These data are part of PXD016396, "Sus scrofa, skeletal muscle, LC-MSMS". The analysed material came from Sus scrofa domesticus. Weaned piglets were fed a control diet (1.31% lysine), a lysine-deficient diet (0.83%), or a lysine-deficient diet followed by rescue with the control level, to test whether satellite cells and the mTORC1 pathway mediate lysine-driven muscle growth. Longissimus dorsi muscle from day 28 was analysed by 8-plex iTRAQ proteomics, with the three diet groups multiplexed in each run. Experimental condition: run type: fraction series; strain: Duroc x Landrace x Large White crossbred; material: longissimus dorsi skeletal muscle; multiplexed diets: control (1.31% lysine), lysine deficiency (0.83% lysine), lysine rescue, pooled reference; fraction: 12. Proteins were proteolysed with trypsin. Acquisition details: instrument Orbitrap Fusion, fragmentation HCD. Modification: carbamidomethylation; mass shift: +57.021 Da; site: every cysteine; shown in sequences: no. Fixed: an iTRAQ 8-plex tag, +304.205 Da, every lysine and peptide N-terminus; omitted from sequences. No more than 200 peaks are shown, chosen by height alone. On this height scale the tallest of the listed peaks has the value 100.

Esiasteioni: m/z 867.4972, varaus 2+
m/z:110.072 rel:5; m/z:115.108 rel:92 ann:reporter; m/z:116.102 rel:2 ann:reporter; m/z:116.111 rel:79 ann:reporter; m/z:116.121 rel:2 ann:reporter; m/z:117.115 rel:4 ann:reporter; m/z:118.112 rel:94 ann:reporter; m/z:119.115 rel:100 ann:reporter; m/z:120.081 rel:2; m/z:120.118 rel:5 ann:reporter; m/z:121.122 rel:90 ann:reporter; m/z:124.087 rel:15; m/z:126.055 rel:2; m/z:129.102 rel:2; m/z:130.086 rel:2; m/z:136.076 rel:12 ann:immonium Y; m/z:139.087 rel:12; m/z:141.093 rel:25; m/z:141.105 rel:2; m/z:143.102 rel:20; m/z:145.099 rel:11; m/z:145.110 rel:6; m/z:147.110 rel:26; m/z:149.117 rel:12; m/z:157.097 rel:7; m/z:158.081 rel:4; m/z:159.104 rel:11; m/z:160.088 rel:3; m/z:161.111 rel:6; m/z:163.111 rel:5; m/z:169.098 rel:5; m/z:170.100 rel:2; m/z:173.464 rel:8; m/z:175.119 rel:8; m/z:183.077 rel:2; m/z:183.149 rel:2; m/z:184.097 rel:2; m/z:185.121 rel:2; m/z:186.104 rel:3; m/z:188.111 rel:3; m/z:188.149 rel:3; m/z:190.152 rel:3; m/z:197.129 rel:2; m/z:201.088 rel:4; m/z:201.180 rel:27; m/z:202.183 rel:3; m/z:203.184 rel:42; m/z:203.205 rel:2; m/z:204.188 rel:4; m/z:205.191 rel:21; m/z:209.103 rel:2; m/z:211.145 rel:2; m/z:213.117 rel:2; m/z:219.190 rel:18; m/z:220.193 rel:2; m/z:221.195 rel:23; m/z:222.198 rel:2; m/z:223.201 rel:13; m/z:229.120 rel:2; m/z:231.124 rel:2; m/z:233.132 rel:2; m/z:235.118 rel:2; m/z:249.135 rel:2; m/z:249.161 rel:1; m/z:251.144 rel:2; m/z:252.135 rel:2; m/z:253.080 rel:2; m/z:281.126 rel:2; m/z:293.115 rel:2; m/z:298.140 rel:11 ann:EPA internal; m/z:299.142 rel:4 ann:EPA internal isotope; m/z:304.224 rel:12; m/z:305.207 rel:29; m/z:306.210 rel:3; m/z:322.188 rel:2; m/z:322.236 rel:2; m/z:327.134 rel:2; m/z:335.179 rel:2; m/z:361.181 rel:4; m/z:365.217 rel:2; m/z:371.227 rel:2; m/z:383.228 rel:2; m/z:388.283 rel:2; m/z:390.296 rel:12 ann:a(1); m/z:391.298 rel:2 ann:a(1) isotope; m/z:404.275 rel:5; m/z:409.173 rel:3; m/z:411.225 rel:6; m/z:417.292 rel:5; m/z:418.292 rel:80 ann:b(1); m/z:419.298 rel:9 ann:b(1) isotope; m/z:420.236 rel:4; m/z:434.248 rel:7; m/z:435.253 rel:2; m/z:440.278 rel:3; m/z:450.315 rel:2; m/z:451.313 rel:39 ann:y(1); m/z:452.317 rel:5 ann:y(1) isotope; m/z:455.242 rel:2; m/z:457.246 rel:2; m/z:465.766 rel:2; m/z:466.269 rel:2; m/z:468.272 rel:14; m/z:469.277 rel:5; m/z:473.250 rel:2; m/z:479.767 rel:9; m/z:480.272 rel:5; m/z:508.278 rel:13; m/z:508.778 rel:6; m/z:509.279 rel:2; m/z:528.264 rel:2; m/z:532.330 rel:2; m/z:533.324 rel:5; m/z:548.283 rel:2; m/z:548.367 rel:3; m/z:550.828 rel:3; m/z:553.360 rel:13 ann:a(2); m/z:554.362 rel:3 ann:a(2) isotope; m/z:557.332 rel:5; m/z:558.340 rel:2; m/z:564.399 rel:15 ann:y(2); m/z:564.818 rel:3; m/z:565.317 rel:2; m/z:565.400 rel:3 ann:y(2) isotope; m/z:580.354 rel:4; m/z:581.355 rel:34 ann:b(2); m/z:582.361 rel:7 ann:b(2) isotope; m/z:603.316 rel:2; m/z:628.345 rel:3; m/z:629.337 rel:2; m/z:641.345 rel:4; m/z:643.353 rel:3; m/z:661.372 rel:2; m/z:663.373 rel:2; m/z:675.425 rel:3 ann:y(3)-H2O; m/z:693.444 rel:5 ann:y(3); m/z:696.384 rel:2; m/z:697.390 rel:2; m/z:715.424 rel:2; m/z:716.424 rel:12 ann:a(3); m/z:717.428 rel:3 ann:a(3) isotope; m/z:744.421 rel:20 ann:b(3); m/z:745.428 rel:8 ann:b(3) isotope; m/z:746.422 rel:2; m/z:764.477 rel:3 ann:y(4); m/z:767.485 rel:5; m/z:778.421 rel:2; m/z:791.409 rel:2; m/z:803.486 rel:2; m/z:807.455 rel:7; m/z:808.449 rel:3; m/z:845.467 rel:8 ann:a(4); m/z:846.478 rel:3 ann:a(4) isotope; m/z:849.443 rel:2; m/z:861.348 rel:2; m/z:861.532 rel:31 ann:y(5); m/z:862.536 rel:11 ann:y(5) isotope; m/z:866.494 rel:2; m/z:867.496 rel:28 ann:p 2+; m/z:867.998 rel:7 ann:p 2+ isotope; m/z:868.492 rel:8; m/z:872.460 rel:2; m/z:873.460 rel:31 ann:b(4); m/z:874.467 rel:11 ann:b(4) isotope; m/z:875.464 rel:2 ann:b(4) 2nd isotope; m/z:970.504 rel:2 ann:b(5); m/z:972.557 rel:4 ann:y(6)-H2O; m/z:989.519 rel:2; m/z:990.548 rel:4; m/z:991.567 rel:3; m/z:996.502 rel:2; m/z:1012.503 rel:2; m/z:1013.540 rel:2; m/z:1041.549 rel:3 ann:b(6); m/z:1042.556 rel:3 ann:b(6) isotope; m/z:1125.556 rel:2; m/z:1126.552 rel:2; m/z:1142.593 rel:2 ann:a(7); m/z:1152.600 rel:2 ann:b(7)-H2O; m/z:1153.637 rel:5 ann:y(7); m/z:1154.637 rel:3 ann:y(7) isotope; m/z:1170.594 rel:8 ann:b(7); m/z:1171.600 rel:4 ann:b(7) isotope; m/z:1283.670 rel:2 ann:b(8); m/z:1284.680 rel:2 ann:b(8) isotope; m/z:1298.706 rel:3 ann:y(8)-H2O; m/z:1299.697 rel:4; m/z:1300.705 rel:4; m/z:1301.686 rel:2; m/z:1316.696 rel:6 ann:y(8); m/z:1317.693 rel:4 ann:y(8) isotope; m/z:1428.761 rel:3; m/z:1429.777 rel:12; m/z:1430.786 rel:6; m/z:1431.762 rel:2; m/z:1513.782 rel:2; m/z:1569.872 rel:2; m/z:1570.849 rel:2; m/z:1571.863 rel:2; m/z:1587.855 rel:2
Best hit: LYYEPAELK (prob. 99%)
Chemical formula: C68[13C]14H128N16[15N]2O22
Calculated monoisotopic mass: 1732.9861 Da
Bond coverage: 8 of 8
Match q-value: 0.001
Precursor neutral mass: 1732.980 Da
Order taken from the database: none